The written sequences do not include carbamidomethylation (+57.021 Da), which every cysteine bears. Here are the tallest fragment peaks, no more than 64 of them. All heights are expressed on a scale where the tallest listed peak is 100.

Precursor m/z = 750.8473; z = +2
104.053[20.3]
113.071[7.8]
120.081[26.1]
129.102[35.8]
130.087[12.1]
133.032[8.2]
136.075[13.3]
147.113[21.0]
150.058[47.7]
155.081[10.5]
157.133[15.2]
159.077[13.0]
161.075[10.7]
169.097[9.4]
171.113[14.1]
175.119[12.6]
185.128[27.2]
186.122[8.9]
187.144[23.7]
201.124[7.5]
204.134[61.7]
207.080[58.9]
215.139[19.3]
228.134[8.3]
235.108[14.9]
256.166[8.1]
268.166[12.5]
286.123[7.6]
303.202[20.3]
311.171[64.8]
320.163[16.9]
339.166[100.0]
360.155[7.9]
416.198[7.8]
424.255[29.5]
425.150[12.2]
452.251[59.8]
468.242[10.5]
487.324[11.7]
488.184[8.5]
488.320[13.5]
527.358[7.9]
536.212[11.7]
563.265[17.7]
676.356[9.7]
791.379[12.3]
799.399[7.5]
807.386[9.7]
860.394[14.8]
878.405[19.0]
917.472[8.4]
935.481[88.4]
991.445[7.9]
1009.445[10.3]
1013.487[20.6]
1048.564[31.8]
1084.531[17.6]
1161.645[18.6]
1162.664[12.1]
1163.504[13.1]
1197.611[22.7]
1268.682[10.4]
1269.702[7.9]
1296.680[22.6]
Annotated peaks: 104.053 immonium M | 120.081 immonium F | 150.058 y1 | 157.133 a2 | 185.128 b2 | 207.080 y2 | 256.166 b3 | 320.163 y3 | 416.198 b4 | 563.265 b5 | 676.356 b6 | 791.379 b7 | 860.394 b8-H2O | 878.405 b8 | 991.445 b9-H2O | 1009.445 b9 | 1163.504 b11-H2O
Candidates:
* LAACFLDSMATLGM (prob. 99%)
Elemental formula: C64H105N15O20S3 | Calculated monoisotopic mass: 1499.6822 Da | Matched intensity: 26% | Cleavages seen: 11 of 13 | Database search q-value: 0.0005 | Protein: Alpha-1,4 glucan phosphorylase (PSYICH_LOCUS817, A0A9P0CIF6) | Location: 140-153 | Protein's organism: Psylliodes chrysocephalus | Specificity: one end was not made by the enzyme

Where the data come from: organism=Psylliodes chrysocephalus. Proteins were cut into peptides with trypsin. The peptide ions were fragmented by HCD; the mass spectrometer was Q Exactive.